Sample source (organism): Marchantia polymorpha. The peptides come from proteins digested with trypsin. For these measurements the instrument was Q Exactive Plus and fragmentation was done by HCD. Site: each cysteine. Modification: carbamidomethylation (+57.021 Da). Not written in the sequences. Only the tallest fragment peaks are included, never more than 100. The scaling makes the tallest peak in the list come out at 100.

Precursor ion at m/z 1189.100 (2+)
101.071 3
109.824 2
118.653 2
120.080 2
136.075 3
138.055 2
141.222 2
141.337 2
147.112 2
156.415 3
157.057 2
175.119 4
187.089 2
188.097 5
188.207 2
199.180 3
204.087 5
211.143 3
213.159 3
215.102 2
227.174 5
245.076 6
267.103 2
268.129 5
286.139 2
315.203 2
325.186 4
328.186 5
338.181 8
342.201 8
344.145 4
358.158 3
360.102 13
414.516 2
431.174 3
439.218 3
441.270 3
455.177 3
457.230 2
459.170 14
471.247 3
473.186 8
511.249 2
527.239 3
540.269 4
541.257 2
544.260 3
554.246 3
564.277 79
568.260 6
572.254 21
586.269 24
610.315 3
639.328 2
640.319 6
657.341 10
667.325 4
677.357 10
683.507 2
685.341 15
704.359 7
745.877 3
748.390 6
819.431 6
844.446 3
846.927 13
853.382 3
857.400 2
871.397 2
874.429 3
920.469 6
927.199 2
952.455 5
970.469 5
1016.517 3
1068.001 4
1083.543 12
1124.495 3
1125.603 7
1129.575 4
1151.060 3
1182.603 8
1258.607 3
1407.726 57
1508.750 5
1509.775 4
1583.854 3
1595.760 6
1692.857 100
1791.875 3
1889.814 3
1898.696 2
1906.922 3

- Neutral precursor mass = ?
  2376.185 Da, obtained as 2 × (m/z − 1.00728).

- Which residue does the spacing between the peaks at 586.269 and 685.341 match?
  The gap is 99.072, which matches valine (V), residue mass 99.068.

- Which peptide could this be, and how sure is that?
  LLDEDVPSTPGAVYTAAIPEYR (99%)

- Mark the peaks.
    175.12 y(1) +R
  338.18 y(2) +Y
  564.28 y(4) +PE
  677.36 y(5) +I
  748.39 y(6) +A
  819.43 y(7) +A
  920.47 y(8) +T
  1083.54 y(9) +Y
  1182.60 y(10) +V
  1407.73 y(13) +PGA
  704.36 y(13)++
  1508.75 y(14) +T
  1692.86 y(16) +PS
  846.93 y(16)++
  1906.92 y(18) +DV
  227.17 b(2) +LL
  342.20 b(3) +D
  471.25 b(4) +E
  586.27 b(5) +D
  685.34 b(6) +V
  970.47 b(9) +PST
  745.88 y(14)-H2O++
  568.26 b(5)-H2O
  667.33 b(6)-H2O
  952.46 b(9)-H2O
  199.18 a(2)
  657.34 a(6)
  211.14 internal IP
  215.10 internal DV
  245.08 internal DE
  268.13 internal PST-H2O
  286.14 internal PST
  325.19 internal PGAV
  344.15 internal EDV
  358.16 internal LDE
  360.10 internal DED
  459.17 internal DEDV
  473.19 internal LDED
  511.25 internal PSTPGA
  136.08 imm(Y)